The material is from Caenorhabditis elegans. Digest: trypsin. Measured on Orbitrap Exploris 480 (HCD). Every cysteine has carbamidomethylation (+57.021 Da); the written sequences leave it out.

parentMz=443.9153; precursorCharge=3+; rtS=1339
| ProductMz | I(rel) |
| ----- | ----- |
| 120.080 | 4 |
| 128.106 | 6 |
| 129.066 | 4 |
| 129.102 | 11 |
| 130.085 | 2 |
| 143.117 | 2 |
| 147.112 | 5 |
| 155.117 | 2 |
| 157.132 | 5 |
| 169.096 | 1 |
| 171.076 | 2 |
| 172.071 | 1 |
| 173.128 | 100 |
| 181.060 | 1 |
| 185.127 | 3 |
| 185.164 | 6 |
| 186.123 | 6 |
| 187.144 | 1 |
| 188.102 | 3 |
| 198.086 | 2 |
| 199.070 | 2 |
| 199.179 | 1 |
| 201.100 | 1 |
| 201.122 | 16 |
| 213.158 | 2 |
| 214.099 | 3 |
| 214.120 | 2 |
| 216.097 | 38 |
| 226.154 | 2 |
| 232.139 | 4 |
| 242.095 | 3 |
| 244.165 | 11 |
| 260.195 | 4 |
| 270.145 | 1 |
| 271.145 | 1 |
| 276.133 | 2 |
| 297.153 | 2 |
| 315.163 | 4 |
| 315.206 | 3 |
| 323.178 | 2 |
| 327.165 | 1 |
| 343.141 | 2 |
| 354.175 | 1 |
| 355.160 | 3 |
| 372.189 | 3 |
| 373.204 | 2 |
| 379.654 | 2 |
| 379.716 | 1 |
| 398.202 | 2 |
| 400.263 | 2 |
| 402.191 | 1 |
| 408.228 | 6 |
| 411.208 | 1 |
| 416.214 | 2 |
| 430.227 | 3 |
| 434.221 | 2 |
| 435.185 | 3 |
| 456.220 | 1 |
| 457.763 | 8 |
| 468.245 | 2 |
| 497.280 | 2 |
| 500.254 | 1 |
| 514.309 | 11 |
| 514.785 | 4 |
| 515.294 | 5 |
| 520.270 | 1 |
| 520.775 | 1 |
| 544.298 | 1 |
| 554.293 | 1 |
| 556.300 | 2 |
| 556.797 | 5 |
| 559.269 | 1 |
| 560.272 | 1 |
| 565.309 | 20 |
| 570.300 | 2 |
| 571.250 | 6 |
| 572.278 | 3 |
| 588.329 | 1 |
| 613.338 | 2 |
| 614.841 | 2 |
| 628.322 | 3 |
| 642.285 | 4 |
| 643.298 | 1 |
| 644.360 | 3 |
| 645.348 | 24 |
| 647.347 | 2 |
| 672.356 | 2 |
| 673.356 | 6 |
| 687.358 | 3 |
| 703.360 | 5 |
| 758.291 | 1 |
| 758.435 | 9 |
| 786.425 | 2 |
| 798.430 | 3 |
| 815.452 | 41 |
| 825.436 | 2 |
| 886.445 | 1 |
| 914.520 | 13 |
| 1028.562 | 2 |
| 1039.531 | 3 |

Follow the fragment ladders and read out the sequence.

The uncharged mass of the precursor at m/z 443.9153 (3+) is 1328.724 Da.

In the y series, reading runs from the C-terminus and begins at water plus a proton (19.018):
y1 147.112: +128.094 = K
y2 244.165: +97.053 = P
y3 400.263: +156.098 = R
y4 514.309: +114.046 = N
y5 645.348: +131.039 = M
y6 758.435: +113.087 = L/I
y7 815.452: +57.017 = G
y8 914.520: +99.068 = V
y9 1028.562: +114.042 = N
From the last y ion up to MH+: 301.17 = residues not identified by this step

Reading from the N-terminal end, the b series starts at a proton (1.007):
b2 201.122: +200.115 = a gap that fits L/I + S, or T + V (order open)
b4 416.214: +215.092 = a gap that fits N + T, or Q + S (order open)

Given the precursor mass, the b ion at 201.122 and the y ion at 1028.562 break bonds that are 101.05 apart: T

These steps get as far as (200.115 Da)TNVGLMNRPK, leaving the gaps open. Each L may be isoleucine.

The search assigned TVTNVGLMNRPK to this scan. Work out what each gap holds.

- TV: calculated 200.116, observed 200.115
The peptide's calculated mass is 1328.723 Da.

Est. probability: 99%
Assigned peaks: a2 at 173.128, y7 at 815.452, int. TN at 216.097, y5 at 645.348, y10 2+ at 565.309, b2 at 201.122, y8 at 914.520, y4 at 514.309, y2 at 244.165, y1-H2O at 129.102, y6 at 758.435, y8 2+ at 457.763, int. NV-CO at 186.123, y7 2+ at 408.228, y1 at 147.112, y10-NH3 2+ at 556.797, int. VTN at 315.163, y9 2+ at 514.785, int. TNVG at 372.189, int. TN-CO at 188.102, y5-NH3 at 628.322, y2-H2O at 226.154, y10-H2O 2+ at 556.300, y11 2+ at 614.841, int. NV at 214.120, int. TN-H2O at 198.086, b4 at 416.214, y1-NH3 at 130.085, y5 2+ at 323.178, b4-H2O at 398.202, y9 at 1028.562, y3 at 400.263, int. VTN-H2O at 297.153, b6-H2O at 554.293, int. MNR at 402.191, y6 2+ at 379.716